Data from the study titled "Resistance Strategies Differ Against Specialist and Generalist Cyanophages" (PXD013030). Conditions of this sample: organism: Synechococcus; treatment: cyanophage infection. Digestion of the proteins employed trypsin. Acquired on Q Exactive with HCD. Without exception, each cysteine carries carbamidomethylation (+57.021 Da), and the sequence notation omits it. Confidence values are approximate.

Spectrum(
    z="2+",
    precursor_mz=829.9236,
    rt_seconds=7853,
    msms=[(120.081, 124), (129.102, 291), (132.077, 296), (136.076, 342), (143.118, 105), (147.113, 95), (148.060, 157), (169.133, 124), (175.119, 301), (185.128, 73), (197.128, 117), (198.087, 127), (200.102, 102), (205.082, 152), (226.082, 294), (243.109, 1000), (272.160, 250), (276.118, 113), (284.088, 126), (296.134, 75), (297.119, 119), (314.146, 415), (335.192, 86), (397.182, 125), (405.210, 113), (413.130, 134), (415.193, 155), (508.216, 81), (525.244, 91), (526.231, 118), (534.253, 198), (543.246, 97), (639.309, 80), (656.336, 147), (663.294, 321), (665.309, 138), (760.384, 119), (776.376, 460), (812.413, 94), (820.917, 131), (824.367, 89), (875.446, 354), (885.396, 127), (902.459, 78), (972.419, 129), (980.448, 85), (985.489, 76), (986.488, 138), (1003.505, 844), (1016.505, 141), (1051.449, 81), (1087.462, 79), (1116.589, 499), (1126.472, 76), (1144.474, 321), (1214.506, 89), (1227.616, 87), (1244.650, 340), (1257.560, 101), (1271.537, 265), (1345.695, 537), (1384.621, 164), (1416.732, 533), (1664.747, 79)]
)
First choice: NQATQIQVLEETER 99%
Precursor mass error: +3.3 ppm
Bond coverage: 11 of 13
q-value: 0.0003
Order not fixed by the main ion series: N1-Q2, T12-E13
Annotated peaks:
- 175.119: y(1)
- 405.210: y(3)
- 534.253: y(4)
- 663.294: y(5)
- 776.376: y(6)
- 875.446: y(7)
- 1003.505: y(8)
- 1116.589: y(9)
- 1244.650: y(10)
- 1345.695: y(11)
- 1416.732: y(12)
- 243.109: b(2)
- 314.146: b(3)
- 415.193: b(4)
- 543.246: b(5)
- 656.336: b(6)
- 985.489: y(8)-H2O
- 986.488: y(8)-NH3
- 1227.616: y(10)-NH3
- 226.082: b(2)-NH3
- 296.134: b(3)-H2O
- 297.119: b(3)-NH3
- 397.182: b(4)-H2O
- 525.244: b(5)-H2O
- 526.231: b(5)-NH3
- 639.309: b(6)-NH3
- 820.917: p-H2O++
- 200.102: internal-QA